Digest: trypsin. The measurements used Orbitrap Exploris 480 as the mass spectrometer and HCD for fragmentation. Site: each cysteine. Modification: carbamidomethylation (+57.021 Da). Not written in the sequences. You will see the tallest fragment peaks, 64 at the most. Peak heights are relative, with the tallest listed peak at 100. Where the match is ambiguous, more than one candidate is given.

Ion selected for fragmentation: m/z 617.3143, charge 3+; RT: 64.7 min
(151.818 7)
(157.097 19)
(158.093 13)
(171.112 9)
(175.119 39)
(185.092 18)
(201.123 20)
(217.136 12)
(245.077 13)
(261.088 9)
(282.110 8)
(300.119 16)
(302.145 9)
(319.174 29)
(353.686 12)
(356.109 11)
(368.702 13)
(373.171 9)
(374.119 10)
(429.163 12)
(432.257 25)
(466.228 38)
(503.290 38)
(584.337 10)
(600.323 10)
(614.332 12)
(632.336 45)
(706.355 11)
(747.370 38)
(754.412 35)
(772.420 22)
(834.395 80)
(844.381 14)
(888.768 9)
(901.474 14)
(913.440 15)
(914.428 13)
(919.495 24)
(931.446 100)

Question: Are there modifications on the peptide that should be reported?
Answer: Nope.

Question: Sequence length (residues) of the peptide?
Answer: Residue count: 18.

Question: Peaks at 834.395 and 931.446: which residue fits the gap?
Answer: Taking the difference yields 97.051, in agreement with proline (P), residue mass 97.053.

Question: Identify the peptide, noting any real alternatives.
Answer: KVLAGDTSFPSDEALSGR (confidence 0.99)

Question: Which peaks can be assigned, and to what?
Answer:
157.097 internal PS-CO
158.093 y(1)-NH3
175.119 y(1)
185.092 internal PS
201.123 internal LS
245.077 internal DE
282.110 internal PSD-H2O
300.119 internal PSD
302.145 y(3)-NH3
319.174 y(3)
429.163 internal PSDE
432.257 y(4)
466.228 y(9)^2+
503.290 y(5)
584.337 b(6)
614.332 y(6)-H2O
632.336 y(6)
747.370 y(7)
754.412 b(8)-H2O
772.420 b(8)
834.395 y(8)
901.474 b(9)-H2O
913.440 y(9)-H2O
914.428 y(9)-NH3
919.495 b(9)
931.446 y(9)